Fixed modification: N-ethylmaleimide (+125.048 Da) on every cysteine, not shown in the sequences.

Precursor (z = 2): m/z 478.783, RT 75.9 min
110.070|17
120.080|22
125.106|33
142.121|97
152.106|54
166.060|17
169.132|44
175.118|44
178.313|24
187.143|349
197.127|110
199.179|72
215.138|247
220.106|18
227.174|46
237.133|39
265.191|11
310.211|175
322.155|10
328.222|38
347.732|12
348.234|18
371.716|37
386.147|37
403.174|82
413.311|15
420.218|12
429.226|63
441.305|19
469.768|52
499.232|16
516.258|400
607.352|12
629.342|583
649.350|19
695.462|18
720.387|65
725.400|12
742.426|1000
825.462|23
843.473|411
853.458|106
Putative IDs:
- LTLLICR	0.99
Modifications: only the fixed ones
Formula: C43H77N11O11S
Calculated monoisotopic mass: 955.5525 Da
Share of listed intensity explained: 83%
Measured neutral mass: 955.551 Da
Order not shown by the fragments: none
Marked peaks:
110.070|17 = ?
120.080|22 = ?
125.106|33 = ?
142.121|97 = ?
152.106|54 = ?
166.060|17 = ?
169.132|44 = ?
175.118|44 = y1
178.313|24 = ?
187.143|349 = a2
197.127|110 = b2-H2O
199.179|72 = internal LL-CO
215.138|247 = b2
220.106|18 = ?
227.174|46 = internal LL
237.133|39 = ?
265.191|11 = ?
310.211|175 = b3-H2O
322.155|10 = ?
328.222|38 = b3
347.732|12 = ?
348.234|18 = ?
371.716|37 = y5++
386.147|37 = y2-NH3
403.174|82 = y2
413.311|15 = a4
420.218|12 = ?
429.226|63 = ?
441.305|19 = b4
469.768|52 = ?
499.232|16 = y3-NH3
516.258|400 = y3
607.352|12 = ?
629.342|583 = y4
649.350|19 = ?
695.462|18 = ?
720.387|65 = ?
725.400|12 = y5-NH3
742.426|1000 = y5
825.462|23 = y6-H2O
843.473|411 = y6
853.458|106 = ?

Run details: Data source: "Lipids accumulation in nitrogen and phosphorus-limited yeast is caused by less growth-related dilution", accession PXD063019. Species in the dataset: Yarrowia lipolytica and Rhodotorula toruloides. Sample conditions: strain: IFO0880; material: cells; method: label-free data-dependent acquisition, Orbitrap Fusion Lumos. The enzyme used for digestion was trypsin. Fragmentation was done with HCD.